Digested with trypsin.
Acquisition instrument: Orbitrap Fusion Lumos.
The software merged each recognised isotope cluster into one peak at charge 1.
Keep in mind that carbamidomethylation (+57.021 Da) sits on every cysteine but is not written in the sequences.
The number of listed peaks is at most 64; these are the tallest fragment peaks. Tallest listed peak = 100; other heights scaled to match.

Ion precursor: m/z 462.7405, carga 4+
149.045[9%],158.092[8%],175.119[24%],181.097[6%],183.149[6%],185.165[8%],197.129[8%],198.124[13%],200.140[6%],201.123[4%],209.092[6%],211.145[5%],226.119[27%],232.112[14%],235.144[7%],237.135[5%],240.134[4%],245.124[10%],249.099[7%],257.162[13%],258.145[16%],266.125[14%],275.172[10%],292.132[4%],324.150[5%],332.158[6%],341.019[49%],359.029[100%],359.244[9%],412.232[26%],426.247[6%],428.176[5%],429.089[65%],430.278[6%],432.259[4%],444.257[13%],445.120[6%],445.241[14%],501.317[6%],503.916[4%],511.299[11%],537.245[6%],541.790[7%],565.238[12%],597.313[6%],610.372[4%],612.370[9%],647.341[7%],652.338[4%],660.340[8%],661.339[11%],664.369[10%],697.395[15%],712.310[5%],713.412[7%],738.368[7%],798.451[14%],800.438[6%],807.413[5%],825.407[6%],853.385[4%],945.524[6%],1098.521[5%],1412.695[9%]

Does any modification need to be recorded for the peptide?
The answer is no.

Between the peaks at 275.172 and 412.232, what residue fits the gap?
It works out to 137.060, which fits histidine (H) (residue mass 137.059).

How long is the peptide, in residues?
The peptide is 16 residues long.

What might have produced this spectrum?
LPQPSDQHFTSVVHQK
Chance of being right: 99%
Other contenders: none found

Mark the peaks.
183.15 is a2, 211.15 is b2, 257.16 is y2-H2O, 258.15 is y2-NH3, 275.17 is y2, 412.23 is y3, 503.92 is y13+++, 511.30 is y4, 541.79 is y9++, 597.31 is y10-NH3++, 610.37 is y5, 697.40 is y6, 798.45 is y7, 945.52 is y8, 1412.70 is y12

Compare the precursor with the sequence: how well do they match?
We calculate m/z 462.7404, so the error is +0.2 ppm.